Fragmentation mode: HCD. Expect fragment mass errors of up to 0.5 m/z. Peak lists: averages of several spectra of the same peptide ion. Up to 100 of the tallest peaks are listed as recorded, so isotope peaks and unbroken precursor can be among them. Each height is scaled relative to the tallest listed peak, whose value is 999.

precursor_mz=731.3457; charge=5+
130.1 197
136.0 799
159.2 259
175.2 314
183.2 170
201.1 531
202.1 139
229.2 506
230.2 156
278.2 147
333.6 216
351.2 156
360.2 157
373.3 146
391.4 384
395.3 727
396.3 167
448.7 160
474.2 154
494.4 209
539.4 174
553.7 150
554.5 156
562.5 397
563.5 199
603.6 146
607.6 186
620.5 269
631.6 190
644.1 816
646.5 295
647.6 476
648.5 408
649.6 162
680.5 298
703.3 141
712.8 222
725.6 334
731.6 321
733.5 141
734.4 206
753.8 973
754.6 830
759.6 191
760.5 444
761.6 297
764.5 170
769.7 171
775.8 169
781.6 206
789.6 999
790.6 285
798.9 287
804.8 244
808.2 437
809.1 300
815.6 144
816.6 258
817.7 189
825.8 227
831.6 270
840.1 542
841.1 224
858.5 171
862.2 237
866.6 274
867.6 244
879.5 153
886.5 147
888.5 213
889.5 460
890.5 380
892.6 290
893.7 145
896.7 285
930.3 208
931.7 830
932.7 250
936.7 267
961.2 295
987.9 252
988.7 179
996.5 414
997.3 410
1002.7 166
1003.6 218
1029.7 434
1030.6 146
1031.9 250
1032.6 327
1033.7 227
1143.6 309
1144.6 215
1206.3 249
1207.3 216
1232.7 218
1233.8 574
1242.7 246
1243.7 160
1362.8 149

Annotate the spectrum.
753.8 y12^2
931.7 b16^2
136.0 Imm-Y
395.3 y3
840.1 y14^2
1029.7 b8 or b18-H2O^2
996.5 y17^2
562.5 y9^2
391.4 y6^2
725.6 y11^2
175.2 y1
1143.6 b9
680.5 b6
961.2 y16^2
896.7 y15^2
866.6 b7 or b15^2
831.6 b14^2 or y22-H2O^3
1031.9 y18^2
1206.3 y21^2
1242.7 b10
1144.6 b9 M+1
494.4 b5
396.3 y3 M+1
1243.7 b10 M+1

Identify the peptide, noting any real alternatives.
VSGIHWWYNVPNHAAELTAGYYNLDDRDGYR (confidence 99%)

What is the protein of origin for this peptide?
Beta-amylase (BMY1, P55005), residues 294 to 324.

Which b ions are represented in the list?
b5, b6, b9, b10 and b16.

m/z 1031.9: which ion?
The peak at m/z 1031.9 belongs to y18^2, i.e. the last 18 residues (AAELTAGYYNLDDRDGYR), charge 2+.